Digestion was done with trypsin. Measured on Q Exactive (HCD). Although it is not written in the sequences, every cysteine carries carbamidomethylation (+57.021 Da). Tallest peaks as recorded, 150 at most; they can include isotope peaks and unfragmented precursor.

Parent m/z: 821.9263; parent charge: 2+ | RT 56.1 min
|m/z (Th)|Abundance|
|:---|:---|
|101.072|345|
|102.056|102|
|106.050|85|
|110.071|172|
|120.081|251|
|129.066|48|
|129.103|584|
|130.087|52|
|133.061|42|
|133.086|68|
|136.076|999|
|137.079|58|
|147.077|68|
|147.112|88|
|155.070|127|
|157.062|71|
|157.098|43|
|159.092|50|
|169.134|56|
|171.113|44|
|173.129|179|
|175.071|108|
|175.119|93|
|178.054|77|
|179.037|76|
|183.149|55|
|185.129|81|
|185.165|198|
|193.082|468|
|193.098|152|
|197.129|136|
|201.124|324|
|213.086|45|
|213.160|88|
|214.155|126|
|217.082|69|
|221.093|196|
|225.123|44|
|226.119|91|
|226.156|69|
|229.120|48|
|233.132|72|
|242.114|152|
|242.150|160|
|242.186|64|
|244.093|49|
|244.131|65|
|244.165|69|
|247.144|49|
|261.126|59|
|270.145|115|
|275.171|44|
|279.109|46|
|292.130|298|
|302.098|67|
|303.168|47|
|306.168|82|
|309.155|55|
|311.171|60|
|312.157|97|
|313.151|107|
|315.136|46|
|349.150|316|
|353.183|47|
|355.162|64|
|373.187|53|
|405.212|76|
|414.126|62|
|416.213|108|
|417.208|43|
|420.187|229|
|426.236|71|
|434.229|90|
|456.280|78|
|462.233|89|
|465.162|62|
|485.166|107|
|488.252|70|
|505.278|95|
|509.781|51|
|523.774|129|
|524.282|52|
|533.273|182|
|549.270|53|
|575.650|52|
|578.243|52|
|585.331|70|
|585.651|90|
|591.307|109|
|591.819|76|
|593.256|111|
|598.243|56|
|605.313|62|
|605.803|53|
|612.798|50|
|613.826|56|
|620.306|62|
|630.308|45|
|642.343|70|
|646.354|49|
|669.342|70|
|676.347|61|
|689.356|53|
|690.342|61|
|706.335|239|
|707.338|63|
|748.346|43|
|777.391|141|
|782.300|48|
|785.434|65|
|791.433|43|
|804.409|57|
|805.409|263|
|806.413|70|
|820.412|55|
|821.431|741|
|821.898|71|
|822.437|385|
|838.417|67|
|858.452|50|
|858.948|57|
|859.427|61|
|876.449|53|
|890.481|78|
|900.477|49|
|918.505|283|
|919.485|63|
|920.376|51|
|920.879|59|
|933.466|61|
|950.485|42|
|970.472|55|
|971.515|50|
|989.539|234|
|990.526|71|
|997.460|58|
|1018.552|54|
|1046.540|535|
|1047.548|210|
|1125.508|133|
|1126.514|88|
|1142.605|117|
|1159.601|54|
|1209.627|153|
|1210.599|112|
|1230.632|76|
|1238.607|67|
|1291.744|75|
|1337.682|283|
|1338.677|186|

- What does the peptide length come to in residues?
  It has 15 residues.

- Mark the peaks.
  {"106.050": "y1", "193.082": "y2", "306.168": "y3", "434.229": "y4", "838.417": "y8", "213.160": "b2", "456.280": "b4", "585.331": "b5", "642.343": "b6", "805.409": "b7", "918.505": "b8", "989.539": "b9", "1046.540": "b10", "523.774": "b10++", "1209.627": "b11", "605.313": "b11++", "1337.682": "b12", "669.342": "b12++", "175.071": "y2-H2O", "416.213": "y4-H2O", "900.477": "b8-H2O", "971.515": "b9-H2O", "185.165": "a2", "242.150": "internal-IAG", "292.130": "internal-AGY", "302.098": "internal-DEG", "349.150": "internal-GYQ", "405.212": "internal-YQI", "420.187": "internal-AGYQ", "462.233": "internal-GYQI", "465.162": "internal-DEGY", "101.072": "imm. Q", "102.056": "imm. E", "136.076": "imm. Y", "137.079": "imm. Y 13C", "806.413": "b7 13C", "1047.548": "b10 13C", "1338.677": "b12 13C"}

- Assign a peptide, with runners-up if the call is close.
  VLKDEGYIAGYQISS
How sure: 0.99

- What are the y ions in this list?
  y1, y2, y3, y4 and y8.

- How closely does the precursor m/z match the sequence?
  The m/z should be 821.9198 in theory, so the error is +7.9 ppm.

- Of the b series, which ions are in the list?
  b2, b4, b5, b6, b7, b8, b9, b10, b11 and b12.

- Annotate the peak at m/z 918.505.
  mz=918.505; ion=b8; description=the first 8 residues (VLKDEGYI), charge 1+